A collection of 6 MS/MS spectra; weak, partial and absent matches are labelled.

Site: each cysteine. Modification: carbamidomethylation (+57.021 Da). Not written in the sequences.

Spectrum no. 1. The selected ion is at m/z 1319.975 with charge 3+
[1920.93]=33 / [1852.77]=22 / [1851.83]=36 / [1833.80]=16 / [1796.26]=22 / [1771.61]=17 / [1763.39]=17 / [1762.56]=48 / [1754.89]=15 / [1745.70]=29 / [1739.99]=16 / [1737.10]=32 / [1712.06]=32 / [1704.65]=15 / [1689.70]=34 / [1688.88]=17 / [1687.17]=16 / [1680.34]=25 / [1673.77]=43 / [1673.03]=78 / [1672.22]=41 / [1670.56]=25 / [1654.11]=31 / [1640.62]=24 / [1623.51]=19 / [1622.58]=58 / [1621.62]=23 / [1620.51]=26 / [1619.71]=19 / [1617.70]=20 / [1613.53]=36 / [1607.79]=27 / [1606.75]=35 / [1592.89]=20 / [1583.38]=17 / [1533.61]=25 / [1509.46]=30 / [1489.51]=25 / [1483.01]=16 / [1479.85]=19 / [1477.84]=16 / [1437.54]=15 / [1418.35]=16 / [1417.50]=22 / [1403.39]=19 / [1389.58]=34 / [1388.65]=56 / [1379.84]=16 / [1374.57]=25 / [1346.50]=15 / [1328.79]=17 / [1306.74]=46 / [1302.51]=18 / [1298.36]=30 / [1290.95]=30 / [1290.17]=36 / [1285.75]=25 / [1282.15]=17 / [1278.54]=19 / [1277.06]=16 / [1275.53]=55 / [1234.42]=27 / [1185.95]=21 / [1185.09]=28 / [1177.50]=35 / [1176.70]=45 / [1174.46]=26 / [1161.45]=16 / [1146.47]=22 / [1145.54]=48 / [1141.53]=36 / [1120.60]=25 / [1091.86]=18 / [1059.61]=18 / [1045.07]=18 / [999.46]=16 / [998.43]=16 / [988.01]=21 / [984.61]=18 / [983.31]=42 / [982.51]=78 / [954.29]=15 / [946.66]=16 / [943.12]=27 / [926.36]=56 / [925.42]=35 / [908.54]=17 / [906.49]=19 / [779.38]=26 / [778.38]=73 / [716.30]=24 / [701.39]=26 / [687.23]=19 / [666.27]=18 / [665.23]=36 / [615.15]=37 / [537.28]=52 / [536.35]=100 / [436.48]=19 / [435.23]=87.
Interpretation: VCP(+15.99)IETPEGPNIGLINSLSVYAQTNEYGFLETPYR (60%) or VCPIETP(+15.99)EGPNIGLINSLSVYAQTNEYGFLETPYR (5%) or something else (35%)
Peak assignments for the first candidate:
435.23 → y3
536.35 → y4
615.15 → b5
665.23 → y5
666.27 → y5+i
716.30 → b6
778.38 → y6
779.38 → y6+i
925.42 → y7
926.36 → y15²⁺
982.51 → y8
983.31 → y8+i
999.46 → b9
1045.07 → b20-H2O²⁺
1145.54 → y9
1146.47 → y9+i
1176.70 → y20²⁺
1285.75 → b24²⁺
1374.57 → y24²⁺
1388.65 → y11
1389.58 → y11+i
1479.85 → b27-H2O²⁺
1606.75 → b15
1607.79 → b15+i
1617.70 → y13
1672.22 → y30²⁺
1688.88 → y14
1712.06 → b31²⁺
1737.10 → y31²⁺
1762.56 → b32²⁺
1833.80 → y15-H2O
1851.83 → y15
1852.77 → y15+i
1920.93 → b18

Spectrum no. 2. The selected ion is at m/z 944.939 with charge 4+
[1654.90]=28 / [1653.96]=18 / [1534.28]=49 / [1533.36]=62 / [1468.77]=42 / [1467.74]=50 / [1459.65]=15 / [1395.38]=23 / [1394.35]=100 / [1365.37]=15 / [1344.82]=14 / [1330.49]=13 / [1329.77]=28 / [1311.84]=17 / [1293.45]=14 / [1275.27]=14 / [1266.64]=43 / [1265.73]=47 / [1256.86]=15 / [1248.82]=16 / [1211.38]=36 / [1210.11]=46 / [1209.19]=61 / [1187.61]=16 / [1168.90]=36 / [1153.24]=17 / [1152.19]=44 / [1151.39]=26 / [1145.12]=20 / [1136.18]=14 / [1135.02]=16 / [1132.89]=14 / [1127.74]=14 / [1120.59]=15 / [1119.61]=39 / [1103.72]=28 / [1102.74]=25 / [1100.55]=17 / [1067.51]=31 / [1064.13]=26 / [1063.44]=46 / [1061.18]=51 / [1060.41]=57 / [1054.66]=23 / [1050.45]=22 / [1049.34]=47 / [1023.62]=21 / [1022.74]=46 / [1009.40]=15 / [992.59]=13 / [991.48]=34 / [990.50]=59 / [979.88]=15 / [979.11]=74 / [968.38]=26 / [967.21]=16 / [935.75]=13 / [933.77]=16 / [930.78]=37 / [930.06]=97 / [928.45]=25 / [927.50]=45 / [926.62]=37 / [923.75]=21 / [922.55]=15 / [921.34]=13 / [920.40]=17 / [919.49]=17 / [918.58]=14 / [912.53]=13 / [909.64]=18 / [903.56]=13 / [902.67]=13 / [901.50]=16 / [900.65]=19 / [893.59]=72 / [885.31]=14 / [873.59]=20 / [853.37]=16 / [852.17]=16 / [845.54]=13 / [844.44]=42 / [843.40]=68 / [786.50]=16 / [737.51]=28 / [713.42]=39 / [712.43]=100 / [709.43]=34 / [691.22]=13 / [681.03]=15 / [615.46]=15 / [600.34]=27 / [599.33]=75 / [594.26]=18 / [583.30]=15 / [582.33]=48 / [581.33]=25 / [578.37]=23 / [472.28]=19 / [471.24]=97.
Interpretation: YSM(+15.99)PVPMMNIIN(+0.98)GGEHADNNVDIQEFMIQPVGAK (30%) or YSMPVPM(+15.99)MNIIN(+0.98)GGEHADNNVDIQEFMIQPVGAK (20%) or YSM(+15.99)PVPMMNIINGGEHADNN(+0.98)VDIQEFMIQPVGAK (10%) or YSMPVPMM(+15.99)NIIN(+0.98)GGEHADNNVDIQEFMIQPVGAK (10%) or something else (30%)
Peak assignments for the first candidate:
471.24 → y5
472.28 → y5+i
581.33 → y6-H2O
594.26 → b5
599.33 → y6
600.34 → y6+i
681.03 → y12²⁺
691.22 → b6
709.43 → y19³⁺
712.43 → y7
713.42 → y7+i
843.40 → y8
844.44 → y8+i
930.78 → b17²⁺
990.50 → y9
991.48 → y9+i
1049.34 → b9-H2O
1050.45 → b9-H2O+i
1063.44 → y19²⁺
1067.51 → b9
1119.61 → y10
1120.59 → y10+i
1151.39 → b21²⁺
1209.19 → b22²⁺
1265.73 → b23²⁺
1329.77 → b24²⁺
1394.35 → b25²⁺
1467.74 → b26²⁺
1533.36 → b27²⁺
1653.96 → b29²⁺

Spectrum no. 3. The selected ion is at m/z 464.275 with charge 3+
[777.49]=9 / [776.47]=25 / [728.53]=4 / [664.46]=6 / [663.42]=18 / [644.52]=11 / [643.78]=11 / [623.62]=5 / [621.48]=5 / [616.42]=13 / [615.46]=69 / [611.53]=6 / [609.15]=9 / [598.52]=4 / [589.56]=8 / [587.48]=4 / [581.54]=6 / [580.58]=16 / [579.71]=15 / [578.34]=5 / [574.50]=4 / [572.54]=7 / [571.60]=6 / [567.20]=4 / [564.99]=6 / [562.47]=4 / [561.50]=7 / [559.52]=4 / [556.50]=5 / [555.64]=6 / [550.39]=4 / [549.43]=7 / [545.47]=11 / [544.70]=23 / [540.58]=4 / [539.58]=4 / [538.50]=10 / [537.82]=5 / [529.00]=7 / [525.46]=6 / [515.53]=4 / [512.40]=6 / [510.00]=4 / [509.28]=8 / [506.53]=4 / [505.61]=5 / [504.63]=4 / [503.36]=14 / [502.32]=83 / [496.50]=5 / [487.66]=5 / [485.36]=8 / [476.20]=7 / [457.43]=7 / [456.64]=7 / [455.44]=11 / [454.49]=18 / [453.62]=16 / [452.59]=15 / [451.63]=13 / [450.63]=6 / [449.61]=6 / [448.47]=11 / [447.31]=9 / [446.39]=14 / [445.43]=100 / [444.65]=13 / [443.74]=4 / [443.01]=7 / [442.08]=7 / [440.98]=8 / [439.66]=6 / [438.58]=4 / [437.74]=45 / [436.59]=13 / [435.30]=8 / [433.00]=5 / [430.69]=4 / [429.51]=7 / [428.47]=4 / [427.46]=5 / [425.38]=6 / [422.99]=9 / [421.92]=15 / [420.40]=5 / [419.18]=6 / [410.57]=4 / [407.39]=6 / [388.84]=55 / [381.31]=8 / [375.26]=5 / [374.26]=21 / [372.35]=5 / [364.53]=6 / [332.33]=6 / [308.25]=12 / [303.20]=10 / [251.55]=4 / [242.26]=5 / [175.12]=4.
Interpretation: (+26.02)-AAVLPANLIQAQR (75%) or something else (25%)
Peak assignments:
175.12 → y1
303.20 → y2
308.25 → y5²⁺
374.26 → y3
375.26 → y3+i
381.31 → b4
388.84 → b8²⁺
421.92 → y7²⁺
445.43 → b9²⁺
502.32 → y4
503.36 → y4+i
549.43 → b6
609.15 → b12²⁺
615.46 → y5
616.42 → y5+i
663.42 → b7
664.46 → b7+i
728.53 → y6
776.47 → b8
777.49 → b8+i

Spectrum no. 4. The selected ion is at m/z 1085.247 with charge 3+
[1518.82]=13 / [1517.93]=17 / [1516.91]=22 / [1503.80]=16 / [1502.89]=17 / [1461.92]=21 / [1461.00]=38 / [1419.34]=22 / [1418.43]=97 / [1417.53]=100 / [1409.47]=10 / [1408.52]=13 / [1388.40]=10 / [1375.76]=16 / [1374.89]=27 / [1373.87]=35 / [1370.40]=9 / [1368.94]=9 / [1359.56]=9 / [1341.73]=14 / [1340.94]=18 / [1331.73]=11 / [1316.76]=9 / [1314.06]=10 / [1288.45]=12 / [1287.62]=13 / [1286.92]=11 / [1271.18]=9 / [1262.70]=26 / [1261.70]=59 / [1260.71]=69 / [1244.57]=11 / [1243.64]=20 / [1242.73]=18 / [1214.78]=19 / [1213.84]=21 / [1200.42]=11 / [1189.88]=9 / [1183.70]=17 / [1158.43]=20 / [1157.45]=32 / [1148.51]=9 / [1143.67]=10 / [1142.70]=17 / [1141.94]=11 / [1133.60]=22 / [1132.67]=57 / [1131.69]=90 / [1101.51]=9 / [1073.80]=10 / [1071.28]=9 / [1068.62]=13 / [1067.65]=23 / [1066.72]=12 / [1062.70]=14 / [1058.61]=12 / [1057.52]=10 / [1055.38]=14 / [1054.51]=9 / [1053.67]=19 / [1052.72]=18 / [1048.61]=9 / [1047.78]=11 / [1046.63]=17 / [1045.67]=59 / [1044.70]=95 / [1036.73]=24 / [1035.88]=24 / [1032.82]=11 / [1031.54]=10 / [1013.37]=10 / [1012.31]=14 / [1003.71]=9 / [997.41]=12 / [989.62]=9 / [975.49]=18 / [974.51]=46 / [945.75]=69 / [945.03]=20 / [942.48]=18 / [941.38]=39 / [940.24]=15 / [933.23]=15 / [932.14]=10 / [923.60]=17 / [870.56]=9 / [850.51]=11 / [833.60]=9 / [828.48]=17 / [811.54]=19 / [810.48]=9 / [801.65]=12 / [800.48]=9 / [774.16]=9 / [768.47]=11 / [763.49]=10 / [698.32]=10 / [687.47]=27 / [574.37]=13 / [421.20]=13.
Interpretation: GYLSPYFINKPE(+14.02)TGAVELESPFILLADKK (60%) or GYLSPYFINKPETGAVE(+14.02)LESPFILLADKK (25%) or something else (15%)
Peak assignments for the first candidate:
421.20 → b4
574.37 → y5
687.47 → y6
800.48 → y7
801.65 → y14²⁺
941.38 → b17²⁺ or b8
974.51 → y26³⁺
1044.70 → y9
1045.67 → y9+i
1131.69 → y10
1132.67 → y10+i
1157.45 → y21²⁺
1183.70 → b10
1213.84 → y22²⁺
1242.73 → y11-H2O
1260.71 → y11
1261.70 → y11+i
1340.94 → b24²⁺
1368.94 → y24²⁺
1373.87 → y12
1374.89 → y12+i
1417.53 → y25²⁺
1461.00 → y26²⁺
1502.89 → y13
1503.80 → y13+i

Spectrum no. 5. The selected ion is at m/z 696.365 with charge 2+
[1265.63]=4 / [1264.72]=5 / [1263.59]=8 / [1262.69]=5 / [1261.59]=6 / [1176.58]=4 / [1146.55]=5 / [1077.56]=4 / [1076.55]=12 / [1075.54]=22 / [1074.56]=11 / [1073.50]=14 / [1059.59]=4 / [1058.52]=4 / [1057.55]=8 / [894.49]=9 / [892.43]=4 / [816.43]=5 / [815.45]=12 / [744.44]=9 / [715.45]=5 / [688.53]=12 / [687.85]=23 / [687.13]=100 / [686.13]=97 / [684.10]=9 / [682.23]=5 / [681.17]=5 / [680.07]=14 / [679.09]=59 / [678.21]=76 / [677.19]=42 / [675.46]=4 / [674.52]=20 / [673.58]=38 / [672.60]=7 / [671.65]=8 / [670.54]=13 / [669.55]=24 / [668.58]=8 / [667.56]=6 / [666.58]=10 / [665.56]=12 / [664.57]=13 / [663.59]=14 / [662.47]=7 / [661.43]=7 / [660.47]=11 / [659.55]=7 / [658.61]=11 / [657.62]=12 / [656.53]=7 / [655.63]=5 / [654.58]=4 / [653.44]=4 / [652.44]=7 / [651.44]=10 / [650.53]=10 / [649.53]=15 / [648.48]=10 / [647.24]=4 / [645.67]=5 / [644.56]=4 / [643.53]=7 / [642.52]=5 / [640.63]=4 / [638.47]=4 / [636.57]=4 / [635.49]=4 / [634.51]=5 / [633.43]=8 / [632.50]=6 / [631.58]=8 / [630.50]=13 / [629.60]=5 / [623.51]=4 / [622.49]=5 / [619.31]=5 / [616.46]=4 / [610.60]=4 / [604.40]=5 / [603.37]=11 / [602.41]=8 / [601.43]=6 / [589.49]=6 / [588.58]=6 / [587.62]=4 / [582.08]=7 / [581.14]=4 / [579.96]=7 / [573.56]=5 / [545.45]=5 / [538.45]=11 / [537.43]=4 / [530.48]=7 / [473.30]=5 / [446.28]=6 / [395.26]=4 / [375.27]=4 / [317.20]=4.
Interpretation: KSTP(+15.99)FAAQVAAER (75%) or something else (25%)
Peak assignments:
317.20 → b3
375.27 → y3
446.28 → y4
538.45 → y10²⁺
545.45 → y5
648.48 → b6
673.58 → y6
674.52 → y6+i
687.13 → prec-H2O²⁺
744.44 → y7
815.45 → y8
816.43 → y8+i
1057.55 → y10-H2O
1075.54 → y10
1076.55 → y10+i
1176.58 → y11
1263.59 → y12
1264.72 → y12+i

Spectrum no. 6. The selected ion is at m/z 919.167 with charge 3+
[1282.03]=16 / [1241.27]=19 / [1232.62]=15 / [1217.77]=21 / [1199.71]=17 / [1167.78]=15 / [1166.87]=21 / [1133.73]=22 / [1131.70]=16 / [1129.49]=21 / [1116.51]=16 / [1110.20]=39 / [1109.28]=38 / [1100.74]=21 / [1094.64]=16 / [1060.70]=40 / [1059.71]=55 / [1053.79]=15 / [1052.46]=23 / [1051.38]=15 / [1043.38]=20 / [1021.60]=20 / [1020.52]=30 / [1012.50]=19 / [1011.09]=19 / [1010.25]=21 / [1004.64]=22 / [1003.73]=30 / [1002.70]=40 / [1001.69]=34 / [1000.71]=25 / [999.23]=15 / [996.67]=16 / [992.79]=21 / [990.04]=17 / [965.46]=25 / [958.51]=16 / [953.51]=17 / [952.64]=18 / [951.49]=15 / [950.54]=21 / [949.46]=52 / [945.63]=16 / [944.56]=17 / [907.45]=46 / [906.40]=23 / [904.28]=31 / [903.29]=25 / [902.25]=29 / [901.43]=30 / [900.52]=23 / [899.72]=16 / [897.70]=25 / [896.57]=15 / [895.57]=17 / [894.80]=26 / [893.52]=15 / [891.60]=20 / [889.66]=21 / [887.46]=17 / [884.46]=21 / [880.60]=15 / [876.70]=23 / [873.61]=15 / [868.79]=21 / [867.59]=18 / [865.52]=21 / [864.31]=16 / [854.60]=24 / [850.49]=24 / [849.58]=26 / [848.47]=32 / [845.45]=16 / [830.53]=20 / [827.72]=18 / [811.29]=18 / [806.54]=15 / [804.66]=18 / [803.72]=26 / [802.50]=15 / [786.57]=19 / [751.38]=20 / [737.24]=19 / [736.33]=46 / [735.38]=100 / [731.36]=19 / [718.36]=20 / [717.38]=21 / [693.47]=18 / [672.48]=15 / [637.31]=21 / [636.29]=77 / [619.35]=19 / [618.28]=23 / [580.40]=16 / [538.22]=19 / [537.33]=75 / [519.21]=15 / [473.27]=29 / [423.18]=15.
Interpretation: unassigned

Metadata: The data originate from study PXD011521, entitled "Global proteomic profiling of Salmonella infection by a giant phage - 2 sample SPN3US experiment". The protease here was trypsin. Run on LTQ Orbitrap Velos. Fragment m/z values are accurate only to about 0.5.